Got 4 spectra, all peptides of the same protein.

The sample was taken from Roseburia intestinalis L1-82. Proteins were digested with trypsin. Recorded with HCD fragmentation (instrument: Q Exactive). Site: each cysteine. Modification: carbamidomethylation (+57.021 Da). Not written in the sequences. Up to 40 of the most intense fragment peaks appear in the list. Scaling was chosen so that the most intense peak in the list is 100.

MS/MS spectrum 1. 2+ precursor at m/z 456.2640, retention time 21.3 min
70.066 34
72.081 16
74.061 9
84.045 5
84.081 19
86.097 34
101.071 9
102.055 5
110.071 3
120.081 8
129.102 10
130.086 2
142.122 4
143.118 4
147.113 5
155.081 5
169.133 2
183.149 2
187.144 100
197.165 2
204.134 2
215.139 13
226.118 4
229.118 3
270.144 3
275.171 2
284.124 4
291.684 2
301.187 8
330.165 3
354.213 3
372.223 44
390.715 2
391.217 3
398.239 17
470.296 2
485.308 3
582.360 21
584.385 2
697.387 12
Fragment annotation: 70.066 is immonium P, 74.061 is a1, 84.081 is immonium K-NH3, 86.097 is immonium L/I, 129.102 is y1-H2O, 130.086 is y1-NH3, 147.113 is y1, 155.081 is internal PG, 187.144 is a2, 215.139 is b2, 226.118 is internal PGA, 229.118 is internal ID, 275.171 is y3, 291.684 is y6^2, 330.165 is b3, 354.213 is y4-H2O, 372.223 is y4, 485.308 is y5, 582.360 is y6, 697.387 is y7
Proposed peptide: TIDPLPGAK
P(correct): 0.99

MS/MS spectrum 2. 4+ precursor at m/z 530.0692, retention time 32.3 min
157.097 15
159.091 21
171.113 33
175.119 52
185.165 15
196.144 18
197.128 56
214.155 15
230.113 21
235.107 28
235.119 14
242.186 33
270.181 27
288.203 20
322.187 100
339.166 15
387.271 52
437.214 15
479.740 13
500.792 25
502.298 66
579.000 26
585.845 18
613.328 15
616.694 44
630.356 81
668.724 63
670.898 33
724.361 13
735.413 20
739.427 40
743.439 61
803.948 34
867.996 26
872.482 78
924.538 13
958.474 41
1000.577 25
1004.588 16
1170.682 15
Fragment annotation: 157.097 is internal GV, 171.113 is b2, 175.119 is y1, 242.186 is a3, 270.181 is b3, 288.203 is y2, 387.271 is y3, 437.214 is internal EHGL, 500.792 is y8^2, 502.298 is y4, 579.000 is y15^3, 585.845 is y10^2, 613.328 is y5-NH3, 616.694 is y16^3, 630.356 is y5, 668.724 is y18^3, 670.898 is y12^2, 739.427 is y13^2, 743.439 is y6, 803.948 is y14^2, 867.996 is y15^2, 872.482 is y7, 924.538 is y16^2, 1000.577 is y8, 1004.588 is b10, 1170.682 is y10
Proposed peptide: LGVLKEHGLGLKEIQDVIR
P(correct): 0.99

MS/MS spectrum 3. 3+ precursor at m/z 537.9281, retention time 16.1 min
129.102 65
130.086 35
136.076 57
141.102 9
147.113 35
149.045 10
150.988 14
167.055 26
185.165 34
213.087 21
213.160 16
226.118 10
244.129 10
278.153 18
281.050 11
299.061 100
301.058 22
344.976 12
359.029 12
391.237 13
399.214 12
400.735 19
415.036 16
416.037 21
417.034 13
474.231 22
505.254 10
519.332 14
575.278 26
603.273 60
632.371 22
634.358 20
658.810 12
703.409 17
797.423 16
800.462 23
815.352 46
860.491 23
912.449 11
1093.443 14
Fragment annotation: 129.102 is y1-H2O, 130.086 is y1-NH3, 136.076 is immonium Y, 147.113 is y1, 213.087 is internal PD, 244.129 is internal DK, 278.153 is y2, 391.237 is y3, 399.214 is y6^2, 474.231 is b4, 505.254 is y8^2, 519.332 is y4, 575.278 is a5, 603.273 is b5, 634.358 is y5, 658.810 is b11-H2O^2, 797.423 is y6, 815.352 is b7, 912.449 is y7, 1093.443 is b9
Proposed peptide: TTRDEPDYDKLMK
P(correct): 0.99

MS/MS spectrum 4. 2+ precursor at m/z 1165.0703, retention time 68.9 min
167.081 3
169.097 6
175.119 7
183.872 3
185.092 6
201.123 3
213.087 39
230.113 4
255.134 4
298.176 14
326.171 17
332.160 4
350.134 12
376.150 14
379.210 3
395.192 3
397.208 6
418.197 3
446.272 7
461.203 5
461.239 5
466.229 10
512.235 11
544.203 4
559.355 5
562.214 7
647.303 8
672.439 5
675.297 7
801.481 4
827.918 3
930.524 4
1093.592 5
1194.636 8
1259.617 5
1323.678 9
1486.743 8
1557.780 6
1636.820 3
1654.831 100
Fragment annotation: 169.097 is internal PA, 175.119 is y1, 185.092 is internal PD-CO, 201.123 is internal LS, 213.087 is internal PD, 326.171 is internal PDI, 332.160 is internal PAY, 350.134 is b3, 376.150 is internal DYP, 397.208 is internal DIPA, 446.272 is y4, 461.203 is internal PAYE, 544.203 is b5-H2O, 559.355 is y5, 562.214 is b5, 647.303 is a6, 672.439 is y6, 675.297 is b6, 801.481 is y7, 827.918 is y14^2, 930.524 is y8, 1093.592 is y9, 1194.636 is y10, 1323.678 is y11, 1486.743 is y12, 1557.780 is y13, 1636.820 is y14-H2O, 1654.831 is y14
Proposed peptide: ADYPDIPAYETYEELLSAIR
P(correct): 0.99

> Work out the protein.
phosphoserine phosphatase (thrH, C7GD59).

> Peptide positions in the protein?
TTRDEPDYDKLMK (32-44), LGVLKEHGLGLKEIQDVIR (47-65), TIDPLPGAK (66-74), ADYPDIPAYETYEELLSAIR (177-196).

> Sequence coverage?
The coverage comes to 61 of 201 residues, or 30%.